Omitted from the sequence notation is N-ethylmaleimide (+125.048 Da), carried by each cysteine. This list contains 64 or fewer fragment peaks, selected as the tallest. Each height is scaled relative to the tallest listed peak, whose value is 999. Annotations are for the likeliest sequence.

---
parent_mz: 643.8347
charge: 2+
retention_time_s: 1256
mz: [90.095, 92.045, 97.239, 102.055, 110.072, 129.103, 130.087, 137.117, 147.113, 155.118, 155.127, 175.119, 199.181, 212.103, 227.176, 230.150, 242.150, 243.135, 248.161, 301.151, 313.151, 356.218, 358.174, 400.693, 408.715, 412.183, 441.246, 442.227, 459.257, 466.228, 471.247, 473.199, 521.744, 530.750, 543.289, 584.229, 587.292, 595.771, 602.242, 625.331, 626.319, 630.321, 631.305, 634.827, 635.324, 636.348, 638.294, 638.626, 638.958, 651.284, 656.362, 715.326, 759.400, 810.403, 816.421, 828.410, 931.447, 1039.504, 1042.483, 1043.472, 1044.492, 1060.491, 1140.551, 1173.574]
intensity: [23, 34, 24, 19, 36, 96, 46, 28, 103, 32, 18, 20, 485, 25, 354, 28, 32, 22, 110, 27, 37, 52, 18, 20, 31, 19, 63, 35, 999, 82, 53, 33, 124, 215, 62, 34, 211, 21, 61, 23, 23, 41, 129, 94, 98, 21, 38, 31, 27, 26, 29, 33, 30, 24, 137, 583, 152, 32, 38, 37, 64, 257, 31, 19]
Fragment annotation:
147.113,y(1) +K
248.161,y(2) +T
459.257,y(4) +PN
631.305,y(6) +GD
759.400,y(7) +K
816.421,y(8) +G
408.715,y(8)(2+)
931.447,y(9) +D
466.228,y(9)(2+)
1060.491,y(10) +E
530.750,y(10)(2+)
1173.574,y(11) +L
587.292,y(11)(2+)
227.176,b(2) +LL
356.218,b(3) +E
471.247,b(4) +D
656.362,b(6) +GK
828.410,b(8) +GD
1039.504,b(10) +PN
1140.551,b(11) +T
129.103,y(1)-H2O
130.087,y(1)-NH3
230.150,y(2)-H2O
441.246,y(4)-H2O
442.227,y(4)-NH3
1042.483,y(10)-H2O
1043.472,y(10)-NH3
521.744,y(10)-H2O(2+)
810.403,b(8)-H2O
199.181,a(2)
634.827,p-H2O(2+)
635.324,p-NH3(2+)
212.103,internal PN
243.135,internal LE
301.151,internal DGK
313.151,internal PNT
358.174,internal DGKG
102.055,immonium E
Sequence: LLEDGKGDPNTK
How sure: 99%
Molecular formula: C54H91N15O21; Error: +2.7 ppm; Intensity explained: 86%; Backbone bonds with an ion: 9 of 11; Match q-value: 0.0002; Organism: Drosophila melanogaster; Measured neutral mass: 1285.655 Da; Order not fixed by the main ion series: G7-D8, P9-N10

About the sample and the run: Species of origin: Drosophila melanogaster. Protein digestion was performed with trypsin. Note that the data were acquired on Q Exactive Plus with HCD fragmentation.